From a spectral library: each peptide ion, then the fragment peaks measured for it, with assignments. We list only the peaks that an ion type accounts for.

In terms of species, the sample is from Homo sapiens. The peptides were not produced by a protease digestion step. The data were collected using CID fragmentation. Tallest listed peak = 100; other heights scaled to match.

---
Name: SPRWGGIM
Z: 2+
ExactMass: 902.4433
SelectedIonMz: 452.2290
mz_values: [150.058,263.140,341.192,368.696,377.704,408.710,443.220,527.274,563.261,584.294,641.321,719.362,754.401]
intensity_values: [22,6,5,7,33,8,17,5,5,3,14,3,100]
annotation: ["y1","y2","b3","b7-H2O++","b7++","y7++","precursor-H2O++","b4","y5","b5","b6","y6","b7"]
Match probability: 99%

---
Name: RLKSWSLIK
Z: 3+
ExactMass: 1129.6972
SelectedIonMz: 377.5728
mz_values: [129.102,130.086,147.113,270.193,336.203,358.213,371.569,398.287,422.261,427.255,436.261,460.314,478.804,483.800,492.803,646.395]
intensity_values: [16,22,11,18,36,20,54,89,29,28,34,51,100,11,33,10]
annotation: ["y1-H2O","y1-NH3","y1","b2","b5++","y6-H2O++","precursor-H2O+++","b3","y7-H2O++","b7-H2O++","b7++","y4","y8-H2O++","b8-H2O++","b8++","y5"]
Match probability: 99%